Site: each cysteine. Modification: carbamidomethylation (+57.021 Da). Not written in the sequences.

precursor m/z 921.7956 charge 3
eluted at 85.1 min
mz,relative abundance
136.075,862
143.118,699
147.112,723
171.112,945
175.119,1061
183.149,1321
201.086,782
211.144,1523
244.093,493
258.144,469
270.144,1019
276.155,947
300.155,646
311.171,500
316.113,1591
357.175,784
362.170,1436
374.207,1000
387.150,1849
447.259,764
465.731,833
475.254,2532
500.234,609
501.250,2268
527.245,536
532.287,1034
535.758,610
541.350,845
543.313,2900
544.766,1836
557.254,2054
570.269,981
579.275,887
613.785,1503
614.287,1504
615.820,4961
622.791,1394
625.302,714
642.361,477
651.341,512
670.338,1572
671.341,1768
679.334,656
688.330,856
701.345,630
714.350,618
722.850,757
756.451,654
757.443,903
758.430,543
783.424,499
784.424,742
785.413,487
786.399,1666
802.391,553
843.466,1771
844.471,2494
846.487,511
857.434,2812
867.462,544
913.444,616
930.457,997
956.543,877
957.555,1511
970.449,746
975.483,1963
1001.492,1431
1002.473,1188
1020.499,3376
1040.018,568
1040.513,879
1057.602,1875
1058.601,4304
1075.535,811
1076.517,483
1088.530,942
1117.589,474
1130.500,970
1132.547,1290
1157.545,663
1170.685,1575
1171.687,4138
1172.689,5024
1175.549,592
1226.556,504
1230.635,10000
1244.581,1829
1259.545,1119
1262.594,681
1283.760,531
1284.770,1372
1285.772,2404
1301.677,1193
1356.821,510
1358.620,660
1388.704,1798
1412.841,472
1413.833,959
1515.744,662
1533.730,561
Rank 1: TPYIPETQASSSLSAPLYANEPAVEK 98%
Chemical formula: C123H191N29O43
Monoisotopic mass: 2762.3651 Da
Intensity explained: 38%
Backbone bonds with an ion: 18 of 25
From protein: DNA mismatch repair protein MutL (mutL, A0AAQ0LJI0)
Residues: 430-455
Protein's organism: Bacteroides intestinalis
Residues whose order the peaks leave open: T1-Y3, P5-E6, P16-L17, N20-E21, P22-V24
Assigned peaks:
- y1 +K, 147.112
- y2 +E, 276.155
- y5 +PAV, 543.313
- y7 +NE, 786.399
- y8 +A, 857.434
- y9 +Y, 1020.499
- y11 +PL, 1230.635
- y11^2, 615.820
- y12 +A, 1301.677
- y12^2, 651.341
- y13 +S, 1388.704
- b3 +TPY, 362.170
- b4 +I, 475.254
- b6 +PE, 701.345
- b7 +T, 802.391
- b8 +Q, 930.457
- b9 +A, 1001.492
- b10 +S, 1088.530
- b11 +S, 1175.549
- b12 +S, 1262.594
- b15 +LSA, 1533.730
- y2-H2O, 258.144
- b11-H2O, 1157.545
- b12-H2O, 1244.581
- b15-H2O, 1515.744
- a2, 171.112
- a4, 447.259
- int PYI, 374.207
- int PETQA, 527.245
- int PLYANE, 688.330
- immonium Y, 136.075
Probably co-isolated: AVEEGAIITLSNTPVAVR, 2+, precursor 920.51. Ions: y1 175.119, b3 300.155, b6 557.254, b7 670.338, b8 783.424, y8 843.466, y10 1057.602, y11 1170.685, y12 1283.760

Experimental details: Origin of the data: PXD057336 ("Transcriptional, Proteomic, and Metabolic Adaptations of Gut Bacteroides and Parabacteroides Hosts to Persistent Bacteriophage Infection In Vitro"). The digest was prepared with trypsin. Acquisition details: instrument Orbitrap Exploris 480, fragmentation HCD.